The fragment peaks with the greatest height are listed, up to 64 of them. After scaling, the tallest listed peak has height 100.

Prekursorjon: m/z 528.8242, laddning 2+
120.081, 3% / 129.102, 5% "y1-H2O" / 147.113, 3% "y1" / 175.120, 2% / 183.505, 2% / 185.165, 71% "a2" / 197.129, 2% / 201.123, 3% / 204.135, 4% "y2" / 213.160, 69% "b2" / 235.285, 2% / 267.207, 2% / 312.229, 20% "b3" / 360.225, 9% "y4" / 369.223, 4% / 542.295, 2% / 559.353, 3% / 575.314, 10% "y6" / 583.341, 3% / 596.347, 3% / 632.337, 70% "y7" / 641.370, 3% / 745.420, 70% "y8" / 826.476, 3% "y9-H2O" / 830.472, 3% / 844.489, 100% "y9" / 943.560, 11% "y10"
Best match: IVVLGSQGVGK
Confidence in the match: near certain
Other possibilities: none
Molecular formula: C47H85N13O14 | Monoisotopic mass: 1055.6339 Da | Mass error: -0.0 ppm | Cleavages seen: 8 of 10 | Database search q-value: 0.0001 | Observed mass: 1055.634 Da | Residues whose order the peaks leave open: S6-Q7, G8-V9

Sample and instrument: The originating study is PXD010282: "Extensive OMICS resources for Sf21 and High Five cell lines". The study's record names Spodoptera frugiperda and Trichoplusia ni. Sample conditions: strain: High Five; material: cells; extract: tryptic peptides, high pH reversed-phase prefractionated; method: MaxQuant Andromeda peak list, HCD FTMS. Protein cleavage by trypsin. Charge deconvolution was applied to those fragments whose charge was readable.